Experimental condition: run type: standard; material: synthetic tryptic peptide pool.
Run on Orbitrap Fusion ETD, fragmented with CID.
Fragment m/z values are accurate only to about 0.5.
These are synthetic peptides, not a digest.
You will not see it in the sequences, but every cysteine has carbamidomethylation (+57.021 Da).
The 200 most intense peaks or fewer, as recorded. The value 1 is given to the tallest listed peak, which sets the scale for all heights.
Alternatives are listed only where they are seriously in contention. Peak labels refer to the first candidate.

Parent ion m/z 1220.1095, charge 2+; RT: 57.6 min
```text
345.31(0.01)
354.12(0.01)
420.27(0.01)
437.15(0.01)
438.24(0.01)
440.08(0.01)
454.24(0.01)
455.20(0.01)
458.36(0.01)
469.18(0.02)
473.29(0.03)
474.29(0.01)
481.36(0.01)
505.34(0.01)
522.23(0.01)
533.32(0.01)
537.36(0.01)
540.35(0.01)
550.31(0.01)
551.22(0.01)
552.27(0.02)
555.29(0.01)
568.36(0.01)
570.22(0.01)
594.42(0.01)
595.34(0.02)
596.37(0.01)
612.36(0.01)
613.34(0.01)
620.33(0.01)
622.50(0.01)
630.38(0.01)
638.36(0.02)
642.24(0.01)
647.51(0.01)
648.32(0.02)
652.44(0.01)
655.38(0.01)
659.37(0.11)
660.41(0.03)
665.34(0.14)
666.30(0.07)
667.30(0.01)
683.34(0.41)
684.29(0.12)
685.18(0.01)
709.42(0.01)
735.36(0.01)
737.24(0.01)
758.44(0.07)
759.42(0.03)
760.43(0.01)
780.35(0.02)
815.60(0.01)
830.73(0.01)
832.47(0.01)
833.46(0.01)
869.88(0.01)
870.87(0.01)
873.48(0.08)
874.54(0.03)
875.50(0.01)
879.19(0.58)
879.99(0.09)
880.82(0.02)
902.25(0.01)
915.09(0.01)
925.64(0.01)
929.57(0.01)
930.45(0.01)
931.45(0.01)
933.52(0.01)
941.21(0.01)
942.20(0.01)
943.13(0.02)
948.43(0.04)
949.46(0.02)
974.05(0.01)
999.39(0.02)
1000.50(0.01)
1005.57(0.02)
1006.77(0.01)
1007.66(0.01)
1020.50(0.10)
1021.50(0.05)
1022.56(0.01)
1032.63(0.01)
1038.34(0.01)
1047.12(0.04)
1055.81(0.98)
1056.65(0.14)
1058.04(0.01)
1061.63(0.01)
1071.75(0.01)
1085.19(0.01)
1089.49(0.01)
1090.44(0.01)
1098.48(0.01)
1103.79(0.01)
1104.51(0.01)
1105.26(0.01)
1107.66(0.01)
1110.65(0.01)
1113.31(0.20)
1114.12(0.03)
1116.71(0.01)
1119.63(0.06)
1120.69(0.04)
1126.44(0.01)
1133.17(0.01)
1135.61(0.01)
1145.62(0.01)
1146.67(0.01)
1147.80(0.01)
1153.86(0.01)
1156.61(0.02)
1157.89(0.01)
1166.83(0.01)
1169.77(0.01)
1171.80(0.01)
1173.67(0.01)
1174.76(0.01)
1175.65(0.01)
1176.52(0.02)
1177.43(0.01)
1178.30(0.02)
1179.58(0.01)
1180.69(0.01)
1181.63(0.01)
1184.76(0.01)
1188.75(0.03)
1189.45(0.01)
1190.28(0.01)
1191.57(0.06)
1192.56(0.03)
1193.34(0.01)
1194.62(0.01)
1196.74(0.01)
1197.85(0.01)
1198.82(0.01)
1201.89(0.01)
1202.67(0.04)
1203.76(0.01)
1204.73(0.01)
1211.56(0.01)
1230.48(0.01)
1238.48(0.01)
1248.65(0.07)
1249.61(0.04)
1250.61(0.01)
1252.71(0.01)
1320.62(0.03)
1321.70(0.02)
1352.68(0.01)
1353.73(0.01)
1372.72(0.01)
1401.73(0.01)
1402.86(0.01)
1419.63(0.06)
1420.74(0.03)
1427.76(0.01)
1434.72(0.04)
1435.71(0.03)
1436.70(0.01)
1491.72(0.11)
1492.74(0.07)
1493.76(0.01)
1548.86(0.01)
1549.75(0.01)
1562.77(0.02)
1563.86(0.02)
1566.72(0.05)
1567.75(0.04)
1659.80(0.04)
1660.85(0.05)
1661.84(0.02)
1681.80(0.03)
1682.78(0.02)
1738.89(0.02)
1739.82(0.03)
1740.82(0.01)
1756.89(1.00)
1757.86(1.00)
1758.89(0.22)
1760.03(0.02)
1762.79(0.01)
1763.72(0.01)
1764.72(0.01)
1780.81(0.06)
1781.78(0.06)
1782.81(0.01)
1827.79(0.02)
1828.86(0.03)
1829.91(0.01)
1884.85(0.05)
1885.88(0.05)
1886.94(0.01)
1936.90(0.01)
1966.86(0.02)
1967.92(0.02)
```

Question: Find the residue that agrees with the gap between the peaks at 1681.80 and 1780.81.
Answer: The spacing of 99.01 matches valine (V), whose residue mass is 99.07.

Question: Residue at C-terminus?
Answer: R, arginine.

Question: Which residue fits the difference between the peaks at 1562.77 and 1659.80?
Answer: The gap is 97.03, which matches proline (P), residue mass 97.05.

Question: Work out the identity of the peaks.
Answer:
- 473.29: y4+
- 659.37: y5+
- 758.44: y6+
- 873.48: y7+
- 1020.50: y8+
- 1119.63: y9+
- 1248.65: y10+
- 1434.72: y11+
- 1491.72: y12+
- 1562.77: y13+
- 1659.80: y14+
- 1756.89: y15+
- 879.19: y15++
- 1827.79: y16+
- 1884.85: y17+
- 943.13: y17++
- 1055.81: y19++
- 1113.31: y20++
- 683.34: b7+
- 948.43: b10+
- 1191.57: b12+
- 1320.62: b13+
- 1419.63: b14+
- 1566.72: b15+
- 1681.80: b16+
- 1780.81: b17+
- 1739.82: y15-NH3+
- 665.34: b7-H2O+
- 474.29: y4+ 13C
- 660.41: y5+ 13C
- 684.29: b7+ 13C
- 759.42: y6+ 13C
- 874.54: y7+ 13C
- 949.46: b10+ 13C
- 1021.50: y8+ 13C
- 1120.69: y9+ 13C
- 1192.56: b12+ 13C
- 1249.61: y10+ 13C
- 1321.70: b13+ 13C
- 1420.74: b14+ 13C
- 1435.71: y11+ 13C
- 1492.74: y12+ 13C
- 1563.86: y13+ 13C
- 1567.75: b15+ 13C
- 1660.85: y14+ 13C
- 1682.78: b16+ 13C
- 1740.82: y15-NH3+ 13C
- 1757.86: y15+ 13C
- 1781.78: b17+ 13C
- 1828.86: y16+ 13C
- 1885.88: y17+ 13C

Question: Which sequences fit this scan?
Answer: TLDPQGAPPAGWEVFDVWQGLR
Assignment confidence: firm
Not ruled out: none found

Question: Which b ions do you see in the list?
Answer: b7, b10, b12, b13, b14, b15, b16 and b17.

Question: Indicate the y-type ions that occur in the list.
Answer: y4, y5, y6, y7, y8, y9, y10, y11, y12, y13, y14, y15, y16, y17, y19 and y20.